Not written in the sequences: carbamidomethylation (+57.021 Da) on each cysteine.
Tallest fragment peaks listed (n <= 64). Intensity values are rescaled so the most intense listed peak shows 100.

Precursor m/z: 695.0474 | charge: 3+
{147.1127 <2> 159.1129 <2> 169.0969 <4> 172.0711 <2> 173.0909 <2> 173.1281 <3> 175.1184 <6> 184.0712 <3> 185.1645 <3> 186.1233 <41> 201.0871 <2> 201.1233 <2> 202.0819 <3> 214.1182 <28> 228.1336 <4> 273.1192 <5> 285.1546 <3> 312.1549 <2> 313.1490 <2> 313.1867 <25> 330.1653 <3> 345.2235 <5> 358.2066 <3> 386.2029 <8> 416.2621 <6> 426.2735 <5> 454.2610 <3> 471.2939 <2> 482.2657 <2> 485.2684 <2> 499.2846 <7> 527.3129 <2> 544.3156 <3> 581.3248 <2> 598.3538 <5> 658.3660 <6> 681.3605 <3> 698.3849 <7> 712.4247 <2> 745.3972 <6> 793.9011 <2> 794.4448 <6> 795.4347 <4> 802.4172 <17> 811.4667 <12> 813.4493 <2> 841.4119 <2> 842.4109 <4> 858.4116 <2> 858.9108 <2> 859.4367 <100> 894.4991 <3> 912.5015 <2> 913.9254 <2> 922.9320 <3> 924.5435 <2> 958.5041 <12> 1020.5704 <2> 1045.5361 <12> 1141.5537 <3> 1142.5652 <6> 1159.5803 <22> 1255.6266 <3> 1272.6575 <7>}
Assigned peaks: 175.1184 y1 +R, 345.2235 y3 +GI, 416.2621 y4 +A, 544.3156 y5 +Q, 658.3660 y6 +N, 745.3972 y7 +S, 802.4172 y8 +G, 859.4367 y9 +G, 958.5041 y10 +V, 1045.5361 y11 +S, 1159.5803 y12 +N, 1272.6575 y13 +I, 214.1182 b2 +NV, 313.1867 b3 +V, 426.2735 b4 +I, 527.3129 b5 +T, 698.3849 b7 +GN, 811.4667 b8 +I, 924.5435 b9 +I, 842.4109 y9-NH3, 1141.5537 y12-H2O, 1142.5652 y12-NH3, 1255.6266 y13-NH3, 681.3605 b7-NH3, 794.4448 b8-NH3, 1020.5704 b10-H2O, 186.1233 a2, 172.0711 GN internal, 184.0712 NS-H2O internal, 202.0819 NS internal, 228.1336 NI internal, 273.1192 TGN internal, 285.1546 GNI internal, 386.2029 ITGN internal
Peptide: NVVITGNIINSVGGSNQAGIR
Conf.: almost certain, 99%
Other possibilities: none
Modified residues: none
Elemental formula: C87H151N29O30
Error: +1.1 ppm
Backbone bonds with an ion: 17 of 20
From protein: Uncharacterized protein (BATR1942_03655, A0ABM5LV06)
Position in protein: 447-467
Residues the ladder does not order: N1-V2, G6-N7, G19-I20

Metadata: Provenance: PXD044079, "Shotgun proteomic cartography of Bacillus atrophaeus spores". The sample analysed here came from Bacillus atrophaeus ATCC 9372. Conditions of this sample: strain: ATCC 9372; material: spores; extract: SDS-PAGE single band, trypsin digest. Enzyme: trypsin. Note that the instrument was Q Exactive HF.